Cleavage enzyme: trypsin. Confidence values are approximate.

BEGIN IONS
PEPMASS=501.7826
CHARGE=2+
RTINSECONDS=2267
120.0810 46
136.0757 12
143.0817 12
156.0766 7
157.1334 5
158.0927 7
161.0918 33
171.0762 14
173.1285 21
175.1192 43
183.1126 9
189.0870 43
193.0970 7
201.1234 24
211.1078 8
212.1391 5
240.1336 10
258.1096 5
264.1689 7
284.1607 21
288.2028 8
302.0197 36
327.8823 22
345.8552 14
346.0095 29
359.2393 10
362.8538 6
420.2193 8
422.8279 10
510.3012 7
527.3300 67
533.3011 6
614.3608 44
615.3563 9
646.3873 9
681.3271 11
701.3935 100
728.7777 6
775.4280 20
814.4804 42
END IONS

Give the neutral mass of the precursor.
Using (m/z − 1.00728) × 2, the mass is 1001.551 Da.

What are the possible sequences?
TSLSSPAAIR, firm

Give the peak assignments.
701.3935 → y7
527.3300 → y5
614.3608 → y6
175.1192 → y1
189.0870 → b2
814.4804 → y8
161.0918 → a2
201.1234 → SL internal
284.1607 → b3-H2O
173.1285 → SL-CO internal
171.0762 → b2-H2O
143.0817 → AA internal
359.2393 → y3
240.1336 → PAA internal
183.1126 → SL-H2O internal
288.2028 → y2
510.3012 → y5-NH3
158.0927 → y1-NH3
264.1689 → y5++

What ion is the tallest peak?
It is y7 at m/z 701.3935: the last 7 residues (SSPAAIR), charge 1+.

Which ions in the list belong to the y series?
y1, y2, y3, y5, y6, y7 and y8.

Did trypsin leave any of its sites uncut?
There are none.

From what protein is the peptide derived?
Uncharacterized protein (PTSG_05167, F2UAP8, Salpingoeca rosetta), residues 621 to 630.